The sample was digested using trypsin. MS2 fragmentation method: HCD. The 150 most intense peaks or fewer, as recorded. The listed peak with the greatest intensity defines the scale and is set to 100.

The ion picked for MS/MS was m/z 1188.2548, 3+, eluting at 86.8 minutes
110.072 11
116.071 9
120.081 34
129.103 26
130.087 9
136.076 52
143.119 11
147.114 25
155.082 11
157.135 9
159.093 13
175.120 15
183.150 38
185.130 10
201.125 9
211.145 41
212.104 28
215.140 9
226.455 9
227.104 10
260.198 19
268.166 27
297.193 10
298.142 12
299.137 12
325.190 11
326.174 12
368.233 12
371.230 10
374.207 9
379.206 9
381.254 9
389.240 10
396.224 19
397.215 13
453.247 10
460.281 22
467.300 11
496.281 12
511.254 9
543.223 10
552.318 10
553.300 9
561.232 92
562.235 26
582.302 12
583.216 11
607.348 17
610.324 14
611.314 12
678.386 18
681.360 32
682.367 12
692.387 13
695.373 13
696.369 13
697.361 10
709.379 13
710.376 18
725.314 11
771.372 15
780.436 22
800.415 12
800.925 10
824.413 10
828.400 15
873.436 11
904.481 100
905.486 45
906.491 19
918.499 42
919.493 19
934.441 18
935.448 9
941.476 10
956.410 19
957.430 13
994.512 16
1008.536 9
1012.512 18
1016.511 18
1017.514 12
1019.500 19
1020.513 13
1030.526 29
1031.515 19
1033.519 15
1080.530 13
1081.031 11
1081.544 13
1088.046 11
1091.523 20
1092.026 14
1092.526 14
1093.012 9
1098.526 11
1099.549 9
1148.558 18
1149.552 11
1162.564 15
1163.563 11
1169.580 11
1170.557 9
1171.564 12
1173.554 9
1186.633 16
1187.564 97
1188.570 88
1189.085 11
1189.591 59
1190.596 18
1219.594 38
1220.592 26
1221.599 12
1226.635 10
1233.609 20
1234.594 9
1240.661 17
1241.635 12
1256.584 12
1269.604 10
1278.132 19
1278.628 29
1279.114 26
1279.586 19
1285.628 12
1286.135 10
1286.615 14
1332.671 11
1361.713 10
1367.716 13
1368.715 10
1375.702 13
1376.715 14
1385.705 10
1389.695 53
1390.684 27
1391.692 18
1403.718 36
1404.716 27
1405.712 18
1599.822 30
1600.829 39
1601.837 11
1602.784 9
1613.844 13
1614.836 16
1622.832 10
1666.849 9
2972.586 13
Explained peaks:
- y1, 147.114
- y2, 260.198
- y3, 389.240
- y4, 460.281
- y5, 607.348
- y6, 678.386
- y8, 904.481
- y9, 1019.500
- y10, 1148.558
- y11, 1219.594
- y12, 1332.671
- y13, 1389.695
- y15, 1599.822
- y15^2, 800.415
- y21^2, 1080.530
- b7, 552.318
- b8, 681.360
- b11, 1030.526
- b13, 1240.661
- b14, 1403.718
- b17, 1614.836
- y1-H2O, 129.103
- y1-NH3, 130.087
- y3-H2O, 371.230
- b11-H2O, 1012.512
- b14-H2O, 1385.705
- a2, 143.119
- int(GGP), 212.104
- int(GPL), 268.166
- int(PEA), 298.142
- int(PGGS), 299.137
- int(GGPL), 325.190
- int(DPL), 326.174
- int(PLY), 374.207
- int(PLGL), 381.254
- int(PGGSFD), 561.232
- immonium F, 120.081
- immonium Y, 136.076
- int(PGGSFD) M+1, 562.235
- b8 M+1, 682.367
- y8 M+1, 905.486
- y8 M+2, 906.491
- y21^2 M+1, 1081.031
- y10 M+1, 1149.552
- y11 M+1, 1220.592
- y11 M+2, 1221.599
- b14 M+1, 1404.716
- b14 M+2, 1405.712
- y15 M+1, 1600.829
- y15 M+2, 1601.837
Rank 1: VAGGPLGEIVDPLYPGGSFDPLGLAEDPEAFAELK + a sodium ion in place of a proton (+21.982 Da) (site open), probability 90%
Measured neutral mass: 3561.743 Da